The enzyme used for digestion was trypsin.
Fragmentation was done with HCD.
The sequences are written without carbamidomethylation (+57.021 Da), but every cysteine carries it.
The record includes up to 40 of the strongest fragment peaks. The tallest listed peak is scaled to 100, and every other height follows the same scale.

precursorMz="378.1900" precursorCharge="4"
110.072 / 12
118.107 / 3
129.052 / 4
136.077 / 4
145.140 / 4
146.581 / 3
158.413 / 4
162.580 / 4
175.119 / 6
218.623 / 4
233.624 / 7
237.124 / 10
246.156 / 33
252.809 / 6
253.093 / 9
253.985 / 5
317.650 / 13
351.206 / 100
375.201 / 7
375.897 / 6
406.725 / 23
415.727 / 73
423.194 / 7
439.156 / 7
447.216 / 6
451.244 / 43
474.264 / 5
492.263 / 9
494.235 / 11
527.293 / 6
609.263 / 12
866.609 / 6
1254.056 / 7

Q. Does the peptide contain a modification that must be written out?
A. No modifications to list.

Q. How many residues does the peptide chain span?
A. It contains 14 residues.

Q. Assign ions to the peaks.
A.
- 175.119: y1 +R
- 246.156: y2 +A
- 375.201: y3 +E
- 474.264: y4 +V
- 351.206: y6++ +AR
- 415.727: y7++ +E
- 451.244: y8++ +A
- 447.216: y12+++
- 423.194: b4
- 494.235: b5 +A
- 609.263: b6 +D
- 406.725: y7-H2O++
- 253.093: internal HD
- 439.156: internal HDAD
- 110.072: Imm-H

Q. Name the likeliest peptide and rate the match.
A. GIHDADAEARVEAR
Confidence in the match: 99%
Other candidates: none close